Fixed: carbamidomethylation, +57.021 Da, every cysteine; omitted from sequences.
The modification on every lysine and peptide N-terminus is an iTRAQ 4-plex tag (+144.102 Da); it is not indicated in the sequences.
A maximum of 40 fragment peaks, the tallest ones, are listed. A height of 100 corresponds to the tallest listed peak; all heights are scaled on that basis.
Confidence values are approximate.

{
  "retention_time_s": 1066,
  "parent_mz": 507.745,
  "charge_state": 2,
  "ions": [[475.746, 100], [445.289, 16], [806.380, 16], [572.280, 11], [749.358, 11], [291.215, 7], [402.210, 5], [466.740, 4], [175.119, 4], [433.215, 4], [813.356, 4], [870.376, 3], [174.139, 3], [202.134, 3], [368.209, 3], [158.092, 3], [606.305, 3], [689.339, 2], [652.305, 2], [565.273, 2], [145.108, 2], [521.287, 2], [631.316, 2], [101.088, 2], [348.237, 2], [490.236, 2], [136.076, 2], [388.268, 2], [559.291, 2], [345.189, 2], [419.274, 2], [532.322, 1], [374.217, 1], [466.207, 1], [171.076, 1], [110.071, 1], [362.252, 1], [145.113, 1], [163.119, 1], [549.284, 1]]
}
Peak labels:
y1	175.119
y4	466.207
y7	813.356
b1	202.134
b4	549.284
b5	606.305
y1-NH3	158.092
y3-CH4SO	345.189
y4-CH4SO	402.210
y5-CH4SO	565.273
y6-CH4SO	652.305
y7-CH4SO	749.358
b3-H2O	368.209
b6-CH4SO	689.339
a1	174.139
a4	521.287
precursor-CH4SO²⁺	475.746
Y immonium	136.076
Leading candidate: GPSYGM[Oxidation]SR
Assignment confidence: 0.90
Elemental formula: C39[13C]3H67N12[15N]O14S; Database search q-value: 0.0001; From protein: Transgelin (TAGLN, Q01995); Position in protein: 5-12; Organism: Homo sapiens

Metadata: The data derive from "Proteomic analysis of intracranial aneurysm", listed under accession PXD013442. Sample: Homo sapiens. The sample: material: brain vessel tissue; groups in itraq mix: control and three intracranial aneurysm subgroups (pooled). Cleavage enzyme: trypsin. Peptides were fragmented with HCD and the spectra were recorded on LTQ Orbitrap.